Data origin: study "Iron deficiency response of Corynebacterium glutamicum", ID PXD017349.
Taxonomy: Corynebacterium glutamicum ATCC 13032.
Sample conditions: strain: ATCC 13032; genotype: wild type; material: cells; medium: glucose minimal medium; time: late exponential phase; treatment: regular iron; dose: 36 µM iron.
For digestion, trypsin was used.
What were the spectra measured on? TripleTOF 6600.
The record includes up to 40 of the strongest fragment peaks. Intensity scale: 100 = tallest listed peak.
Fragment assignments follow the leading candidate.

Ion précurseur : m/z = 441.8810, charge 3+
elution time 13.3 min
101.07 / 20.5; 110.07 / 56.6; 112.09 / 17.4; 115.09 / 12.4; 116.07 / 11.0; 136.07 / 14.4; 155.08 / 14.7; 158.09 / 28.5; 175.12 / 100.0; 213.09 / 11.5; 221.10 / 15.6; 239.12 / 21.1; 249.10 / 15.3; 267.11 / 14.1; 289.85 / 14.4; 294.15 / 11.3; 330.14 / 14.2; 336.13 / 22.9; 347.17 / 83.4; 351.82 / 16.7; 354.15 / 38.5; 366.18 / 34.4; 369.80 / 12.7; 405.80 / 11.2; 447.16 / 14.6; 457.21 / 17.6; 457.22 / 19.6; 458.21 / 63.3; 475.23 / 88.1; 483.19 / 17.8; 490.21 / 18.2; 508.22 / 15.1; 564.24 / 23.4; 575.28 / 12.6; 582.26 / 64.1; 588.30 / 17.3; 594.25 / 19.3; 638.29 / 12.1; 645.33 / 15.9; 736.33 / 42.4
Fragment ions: 175.12 is y1 +R, 347.17 is y3 +GD, 475.23 is y4 +Q, 588.30 is y5 +L, 645.33 is y6 +G, 366.18 is b3 +VEH, 582.26 is b5 +TD, 736.33 is b7 +PG, 158.09 is y1-NH3, 330.14 is y3-NH3, 457.21 is y4-H2O, 458.21 is y4-NH3, 564.24 is b5-H2O, 221.10 is int(HT-H2O), 239.12 is int(HT), 267.11 is int(EH), 101.07 is immonium Q, 110.07 is immonium H, 112.09 is immonium R-NH3
Proposed peptide: VEHTDPGLQGDR, firm
PTMs: none
Intensity explained: 69%
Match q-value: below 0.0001
Protein match: Elongation factor P (efp, Q45288)
Species: Corynebacterium glutamicum
Stretches of unproven order: V1-H3, T4-D5, G10-D11